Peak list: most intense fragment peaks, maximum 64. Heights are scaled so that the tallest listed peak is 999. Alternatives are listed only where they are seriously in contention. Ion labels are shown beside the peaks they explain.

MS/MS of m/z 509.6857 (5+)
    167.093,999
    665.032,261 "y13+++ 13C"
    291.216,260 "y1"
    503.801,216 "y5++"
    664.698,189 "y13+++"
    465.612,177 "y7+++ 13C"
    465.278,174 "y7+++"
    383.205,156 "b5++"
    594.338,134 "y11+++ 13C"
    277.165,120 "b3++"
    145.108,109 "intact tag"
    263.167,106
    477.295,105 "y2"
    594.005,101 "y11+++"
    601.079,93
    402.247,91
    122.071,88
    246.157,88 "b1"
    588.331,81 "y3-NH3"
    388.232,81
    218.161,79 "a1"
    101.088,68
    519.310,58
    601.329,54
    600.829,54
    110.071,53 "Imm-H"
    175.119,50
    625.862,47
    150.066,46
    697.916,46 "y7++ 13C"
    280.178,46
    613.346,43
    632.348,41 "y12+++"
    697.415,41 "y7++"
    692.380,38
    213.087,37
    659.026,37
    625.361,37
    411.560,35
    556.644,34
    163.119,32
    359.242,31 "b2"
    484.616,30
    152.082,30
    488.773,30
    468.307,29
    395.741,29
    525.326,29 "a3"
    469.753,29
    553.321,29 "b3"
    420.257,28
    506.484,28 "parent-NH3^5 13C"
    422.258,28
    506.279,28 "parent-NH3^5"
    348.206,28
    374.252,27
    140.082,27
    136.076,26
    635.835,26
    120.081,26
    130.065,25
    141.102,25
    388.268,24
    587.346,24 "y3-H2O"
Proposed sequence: (itraq4)-TLH(cam)PDLGTDK(itraq4)DK(itraq4)EQWK(itraq4)
Confidence in the match: good
Calculated monoisotopic mass: 2543.3831 Da
Explained intensity: 50%
Cleavages seen: 9 of 15
Source protein: L-lactate dehydrogenase A chain (LDHA, P00338)
Location: 213-228
Species: Homo sapiens
Observed mass: 2543.392 Da
Order not shown by the fragments: L6-D9, K10-D11, K12-Q14

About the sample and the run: This sample is of Homo sapiens origin. The sample: material: brain vessel tissue; groups in itraq mix: control and three intracranial aneurysm subgroups (pooled). Protease used: trypsin. Peptides were fragmented with HCD and the spectra were recorded on LTQ Orbitrap.